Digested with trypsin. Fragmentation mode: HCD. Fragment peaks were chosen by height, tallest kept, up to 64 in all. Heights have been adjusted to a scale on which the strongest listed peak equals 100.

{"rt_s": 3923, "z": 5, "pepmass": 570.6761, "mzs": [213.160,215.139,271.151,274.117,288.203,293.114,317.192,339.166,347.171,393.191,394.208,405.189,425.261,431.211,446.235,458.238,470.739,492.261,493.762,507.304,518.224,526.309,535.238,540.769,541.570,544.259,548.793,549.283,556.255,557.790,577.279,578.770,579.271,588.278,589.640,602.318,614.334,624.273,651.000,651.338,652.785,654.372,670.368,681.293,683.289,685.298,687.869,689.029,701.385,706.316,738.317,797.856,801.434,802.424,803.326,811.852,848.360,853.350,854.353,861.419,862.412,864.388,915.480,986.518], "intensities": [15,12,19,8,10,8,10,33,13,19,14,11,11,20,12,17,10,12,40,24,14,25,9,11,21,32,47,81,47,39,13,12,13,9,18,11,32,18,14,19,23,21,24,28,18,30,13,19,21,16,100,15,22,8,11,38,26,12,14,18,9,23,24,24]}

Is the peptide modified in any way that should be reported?
Affirmative: carbamidomethylation on C7 and carbamidomethylation on C10.

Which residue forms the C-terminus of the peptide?
R = arginine.

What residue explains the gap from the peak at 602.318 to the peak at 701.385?
Delta = 99.067; match: valine (V) (residue mass 99.068).

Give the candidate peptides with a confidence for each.
1. NRPPHVC[Carbamidomethyl]PEC[Carbamidomethyl]GGNFLQANFQTHLR, 99%

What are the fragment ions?
b2 271.151, y2 288.203, y3 425.261, b7++ 431.211, y8++ 493.762, y4 526.309, b14+++ 541.570, b9++ 544.259, y9-NH3++ 549.283, y9++ 557.790, b5 602.318, y10++ 614.334, b10++ 624.273, b11++ 652.785, y5 654.372, b12++ 681.293, y11++ 687.869, b6 701.385, b13++ 738.317, y6 801.434, b14++ 811.852, b7 861.419, y7 915.480, y8 986.518

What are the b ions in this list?
b2, b5, b6, b7, b9, b10, b11, b12, b13 and b14.

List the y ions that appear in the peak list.
y2, y3, y4, y5, y6, y7, y8, y9, y10 and y11.

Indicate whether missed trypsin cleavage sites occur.
None.

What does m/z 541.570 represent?
That's b14+++ at m/z 541.570, in other words the first 14 residues (NRPPHVCPECGGNF), charge 3+.